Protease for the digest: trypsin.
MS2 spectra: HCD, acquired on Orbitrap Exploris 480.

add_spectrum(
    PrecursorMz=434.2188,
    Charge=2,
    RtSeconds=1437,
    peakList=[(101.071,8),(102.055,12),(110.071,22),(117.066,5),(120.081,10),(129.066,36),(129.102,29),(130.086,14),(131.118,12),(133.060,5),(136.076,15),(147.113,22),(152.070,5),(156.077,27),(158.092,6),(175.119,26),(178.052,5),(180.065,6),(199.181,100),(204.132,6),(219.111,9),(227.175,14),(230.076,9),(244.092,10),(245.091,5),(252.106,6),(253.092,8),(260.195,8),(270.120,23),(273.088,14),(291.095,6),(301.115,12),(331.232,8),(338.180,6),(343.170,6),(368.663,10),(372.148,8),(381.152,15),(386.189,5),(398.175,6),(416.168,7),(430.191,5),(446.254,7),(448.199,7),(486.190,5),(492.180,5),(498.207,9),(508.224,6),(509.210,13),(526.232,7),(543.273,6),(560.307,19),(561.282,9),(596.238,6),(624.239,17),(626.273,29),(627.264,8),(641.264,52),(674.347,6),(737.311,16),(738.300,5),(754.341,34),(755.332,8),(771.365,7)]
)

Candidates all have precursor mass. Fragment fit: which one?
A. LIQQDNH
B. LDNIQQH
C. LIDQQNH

C, sequence LIDQQNH.

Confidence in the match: 0.99
Assignments:
ion	m/z
y1	156.077
y2	270.120
y3	398.175
y4	526.232
y5	641.264
y6	754.341
b2	227.175
y2-H2O	252.106
y2-NH3	253.092
y3-NH3	381.152
y4-H2O	508.224
y4-NH3	509.210
y5-NH3	624.239
y6-NH3	737.311
a2	199.181
internal-DQ	244.092
internal-DQQ	372.148
internal-DQQN	486.190
immonium Q	101.071
immonium H	110.071